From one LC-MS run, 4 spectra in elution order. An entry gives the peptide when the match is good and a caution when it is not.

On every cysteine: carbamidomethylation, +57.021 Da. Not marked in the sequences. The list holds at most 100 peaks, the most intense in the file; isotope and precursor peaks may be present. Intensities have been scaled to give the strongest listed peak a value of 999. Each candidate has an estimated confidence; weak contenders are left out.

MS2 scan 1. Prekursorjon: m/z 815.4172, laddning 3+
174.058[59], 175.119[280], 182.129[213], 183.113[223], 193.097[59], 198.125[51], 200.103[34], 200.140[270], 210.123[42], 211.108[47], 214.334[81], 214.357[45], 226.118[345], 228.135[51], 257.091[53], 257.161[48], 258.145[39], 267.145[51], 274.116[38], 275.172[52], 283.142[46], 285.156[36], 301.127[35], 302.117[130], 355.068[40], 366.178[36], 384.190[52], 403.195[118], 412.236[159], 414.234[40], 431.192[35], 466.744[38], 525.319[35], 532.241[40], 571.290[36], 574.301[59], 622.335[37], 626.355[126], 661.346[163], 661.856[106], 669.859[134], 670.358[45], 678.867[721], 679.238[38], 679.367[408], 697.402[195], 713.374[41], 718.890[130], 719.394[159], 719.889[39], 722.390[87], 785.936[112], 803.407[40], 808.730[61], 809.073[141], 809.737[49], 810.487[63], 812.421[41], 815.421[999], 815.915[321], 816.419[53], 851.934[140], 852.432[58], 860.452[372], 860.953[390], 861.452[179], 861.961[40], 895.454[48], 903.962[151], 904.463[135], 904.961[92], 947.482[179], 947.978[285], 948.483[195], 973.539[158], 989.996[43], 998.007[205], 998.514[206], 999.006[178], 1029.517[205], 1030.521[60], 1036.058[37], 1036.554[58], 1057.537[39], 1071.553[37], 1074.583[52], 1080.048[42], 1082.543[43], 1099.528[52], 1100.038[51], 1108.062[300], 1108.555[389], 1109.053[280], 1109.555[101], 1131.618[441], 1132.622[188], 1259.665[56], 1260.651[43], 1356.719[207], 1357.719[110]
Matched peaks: y1 (175.119); a2 (200.140); b2-18 (210.123); b2-17 (211.108); b2 (228.135); a3 (257.161); b3-18 (267.145); b3 (285.156); b4-17 (431.192); b5-17 (532.241); y12^2 (718.890); y12^2 M+1 (719.394); y14-17^2 (803.407); p-17^3 (809.073); y15-17^2 (851.934); y15-17^2 M+1 (852.432); y15^2 (860.452); y15^2 M+1 (860.953); y15^2 M+2 (861.452); y15^2 M+3 (861.961); y16-17^2 (895.454); y16^2 (903.962); y16^2 M+1 (904.463); y16^2 M+2 (904.961); y17^2 (947.482); y17^2 M+1 (947.978); y17^2 M+2 (948.483); y18^2 (998.007); y18^2 M+1 (998.514); y20-17^2 (1099.528); y20-17^2 M+1 (1100.038)
Plausible peptides:
* QVGYTSSPGEGGIVNFKEFNRR selected as M+2 (90%)

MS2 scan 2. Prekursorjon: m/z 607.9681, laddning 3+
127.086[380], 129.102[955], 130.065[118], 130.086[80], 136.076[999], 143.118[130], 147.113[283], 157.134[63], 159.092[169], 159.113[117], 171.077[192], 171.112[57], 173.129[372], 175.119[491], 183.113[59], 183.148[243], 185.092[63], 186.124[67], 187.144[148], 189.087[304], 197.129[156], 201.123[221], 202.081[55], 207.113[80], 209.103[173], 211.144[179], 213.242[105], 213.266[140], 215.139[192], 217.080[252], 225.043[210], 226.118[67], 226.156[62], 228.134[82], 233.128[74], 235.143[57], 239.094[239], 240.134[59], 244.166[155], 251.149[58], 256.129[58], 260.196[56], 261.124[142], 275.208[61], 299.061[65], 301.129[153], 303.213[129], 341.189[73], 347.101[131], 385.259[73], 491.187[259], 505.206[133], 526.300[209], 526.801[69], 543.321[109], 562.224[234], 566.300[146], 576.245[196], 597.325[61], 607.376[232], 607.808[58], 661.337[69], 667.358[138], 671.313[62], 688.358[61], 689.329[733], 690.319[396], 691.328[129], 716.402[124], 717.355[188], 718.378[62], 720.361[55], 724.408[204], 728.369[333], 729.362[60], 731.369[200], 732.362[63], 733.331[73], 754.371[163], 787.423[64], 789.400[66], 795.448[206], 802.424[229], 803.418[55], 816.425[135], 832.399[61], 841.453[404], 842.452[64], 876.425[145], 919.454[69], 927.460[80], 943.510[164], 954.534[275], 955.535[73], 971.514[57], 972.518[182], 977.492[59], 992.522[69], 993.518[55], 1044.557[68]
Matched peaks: imm Y (136.076); y4 (491.187); b4 (505.206); y5 (562.224); b5 (576.245); a6 (661.337); b6-18 (671.313); b6 (689.329); y6 (733.331); b7 (802.424); b14^2 (816.425); y7 (832.399)
Plausible peptides:
* KTCDALLTSVK[Carbamyl]AHYGD (75%)

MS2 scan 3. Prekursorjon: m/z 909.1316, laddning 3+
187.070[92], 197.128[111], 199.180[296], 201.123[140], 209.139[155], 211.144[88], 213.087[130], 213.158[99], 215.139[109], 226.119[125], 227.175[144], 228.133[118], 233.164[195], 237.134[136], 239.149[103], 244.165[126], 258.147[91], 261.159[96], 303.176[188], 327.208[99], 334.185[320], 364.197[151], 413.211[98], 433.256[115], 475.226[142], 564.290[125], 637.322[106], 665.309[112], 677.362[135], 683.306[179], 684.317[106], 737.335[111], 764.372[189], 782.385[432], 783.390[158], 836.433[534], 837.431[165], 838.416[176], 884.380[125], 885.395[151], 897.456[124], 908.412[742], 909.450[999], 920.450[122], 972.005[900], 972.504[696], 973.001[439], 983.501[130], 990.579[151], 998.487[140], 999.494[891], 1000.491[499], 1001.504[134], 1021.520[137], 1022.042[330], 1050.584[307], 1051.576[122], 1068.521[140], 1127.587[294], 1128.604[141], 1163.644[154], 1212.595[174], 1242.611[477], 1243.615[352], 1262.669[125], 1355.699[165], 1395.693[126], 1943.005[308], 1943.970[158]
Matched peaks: b2 (187.070); int(PV) (197.128); int(LL-28) (199.180); int(VH-28) (209.139); int(PL) (211.144); int(LT) (215.139); int(LL) (227.175); int(FL-28) (233.164); int(VH) (237.134); int(FL) (261.159); int(PVH) (334.185); int(PVHV) (433.256); y9^2 (564.290); b6-18 (665.309); b6 (683.306); b7-18 (764.372); b7 (782.385); b7 M+1 (783.390); y7 (836.433); y7 M+1 (837.431); y16^2 (972.005); y16^2 M+1 (972.504); y16^2 M+2 (973.001); y8 (999.494); y8 M+1 (1000.491); y17^2 (1021.520); b18^2 (1068.521); y9 (1127.587); y10 (1242.611); y10 M+1 (1243.615); y11 (1355.699); y16 (1943.005)
Plausible peptides:
* EGYPVHVPLETFLDKYSCLLTSR selected as M+1 (90%)

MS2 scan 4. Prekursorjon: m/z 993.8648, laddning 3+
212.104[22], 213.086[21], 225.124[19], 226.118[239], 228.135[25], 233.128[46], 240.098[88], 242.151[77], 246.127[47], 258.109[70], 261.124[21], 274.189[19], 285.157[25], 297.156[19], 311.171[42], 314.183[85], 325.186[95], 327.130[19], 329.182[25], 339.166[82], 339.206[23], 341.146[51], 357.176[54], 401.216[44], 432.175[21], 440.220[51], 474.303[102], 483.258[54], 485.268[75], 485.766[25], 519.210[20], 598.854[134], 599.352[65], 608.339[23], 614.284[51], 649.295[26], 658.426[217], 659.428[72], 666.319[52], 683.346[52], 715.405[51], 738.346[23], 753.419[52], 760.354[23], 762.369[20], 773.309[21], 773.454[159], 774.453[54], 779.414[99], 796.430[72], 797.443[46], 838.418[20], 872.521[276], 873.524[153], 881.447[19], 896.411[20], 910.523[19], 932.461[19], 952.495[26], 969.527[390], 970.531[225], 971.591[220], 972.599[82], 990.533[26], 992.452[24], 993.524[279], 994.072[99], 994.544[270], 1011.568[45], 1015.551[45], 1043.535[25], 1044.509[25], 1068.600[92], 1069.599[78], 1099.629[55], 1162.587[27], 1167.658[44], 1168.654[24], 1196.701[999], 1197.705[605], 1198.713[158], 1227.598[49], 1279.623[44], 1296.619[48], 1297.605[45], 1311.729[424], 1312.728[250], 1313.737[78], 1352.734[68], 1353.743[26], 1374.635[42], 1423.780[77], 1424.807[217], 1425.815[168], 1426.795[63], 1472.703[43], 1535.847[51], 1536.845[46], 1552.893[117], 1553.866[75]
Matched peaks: int(DP) (213.086); int(PQ) (226.118); int(QV) (228.135); int(EGA-18) (240.098); int(QI) (242.151); int(EGA) (258.109); y2 (274.189); b3-17 (297.156); int(QIS-18) (311.171); b3 (314.183); int(PQV) (325.186); int(QIS) (329.182); int(PQI) (339.206); int(DPQ) (341.146); int(QID) (357.176); b4 (401.216); b5-18 (440.220); y4 (474.303); y11^2 (598.854); y11^2 M+1 (599.352); y6 (658.426); y6 M+1 (659.428); b7-17 (666.319); b7 (683.346); y7 (773.454); y7 M+1 (774.453); b8-17 (779.414); b8 (796.430); y8 (872.521); y8 M+1 (873.524); b19-17^2 (932.461); b10-18 (952.495); y9 (971.591); y9 M+1 (972.599); y11 (1196.701); y11 M+1 (1197.705); y11 M+2 (1198.713); b13 (1227.598); b14-18 (1296.619); b14-17 (1297.605); y12 (1311.729); y12 M+1 (1312.728); y12 M+2 (1313.737); y13 (1424.807); y13 M+1 (1425.815); y14-17 (1535.847); y14-17 M+1 (1536.845)
Plausible peptides:
* AAK[Carbamyl]SGPQISSEGASIQIDPQVVDAISLVR (85%)
* [Carbamyl]-AAKSGPQISSEGASIQIDPQVVDAISLVR (5%)
Same sequence; the site is what is uncertain.

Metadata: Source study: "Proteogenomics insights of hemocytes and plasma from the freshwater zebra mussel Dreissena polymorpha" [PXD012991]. The sample comes from Dreissena polymorpha. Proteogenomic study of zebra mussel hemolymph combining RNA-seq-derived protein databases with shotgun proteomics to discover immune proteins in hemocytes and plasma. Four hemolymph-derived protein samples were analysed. Protease used: trypsin. The mass spectrometer used for acquisition was Q Exactive.